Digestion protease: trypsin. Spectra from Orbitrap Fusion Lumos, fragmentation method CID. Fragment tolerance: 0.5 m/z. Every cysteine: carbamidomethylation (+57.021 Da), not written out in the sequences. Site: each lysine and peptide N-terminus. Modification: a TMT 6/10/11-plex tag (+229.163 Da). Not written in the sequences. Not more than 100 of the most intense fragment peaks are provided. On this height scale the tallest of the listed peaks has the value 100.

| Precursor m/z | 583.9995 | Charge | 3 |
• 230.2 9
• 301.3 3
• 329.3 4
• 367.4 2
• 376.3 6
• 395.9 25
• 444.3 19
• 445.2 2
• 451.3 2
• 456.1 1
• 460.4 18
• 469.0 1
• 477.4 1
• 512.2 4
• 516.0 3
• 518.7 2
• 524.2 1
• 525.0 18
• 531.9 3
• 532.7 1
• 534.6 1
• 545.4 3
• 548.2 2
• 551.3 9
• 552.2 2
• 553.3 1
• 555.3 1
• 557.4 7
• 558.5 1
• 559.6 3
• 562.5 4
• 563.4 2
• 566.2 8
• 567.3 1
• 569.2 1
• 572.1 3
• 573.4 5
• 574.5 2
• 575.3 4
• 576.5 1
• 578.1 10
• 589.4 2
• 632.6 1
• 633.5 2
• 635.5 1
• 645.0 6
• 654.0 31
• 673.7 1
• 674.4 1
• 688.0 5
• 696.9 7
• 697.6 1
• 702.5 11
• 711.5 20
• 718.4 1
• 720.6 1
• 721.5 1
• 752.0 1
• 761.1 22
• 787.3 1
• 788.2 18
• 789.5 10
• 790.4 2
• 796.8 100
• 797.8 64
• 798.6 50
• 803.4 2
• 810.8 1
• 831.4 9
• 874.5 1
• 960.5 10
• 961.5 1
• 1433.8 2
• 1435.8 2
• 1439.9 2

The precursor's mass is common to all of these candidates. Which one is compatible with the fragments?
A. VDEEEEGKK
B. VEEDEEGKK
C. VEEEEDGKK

A; VDEEEEGKK.

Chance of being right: 0.99
Peak identities: 301.3 = a1; 329.3 = b1; 367.4 = y2²⁺; 376.3 = y1; 395.9 = y3²⁺; 444.3 = b2; 445.2 = b2+i; 460.4 = y4²⁺; 516.0 = y5-H2O²⁺; 525.0 = y5²⁺; 545.4 = a3; 573.4 = b3; 574.5 = b3+i; 578.1 = prec-H2O³⁺; 645.0 = y7-H2O²⁺; 654.0 = y7²⁺; 688.0 = b8²⁺; 702.5 = b4; 711.5 = y8²⁺; 831.4 = b5; 960.5 = b6; 961.5 = b6+i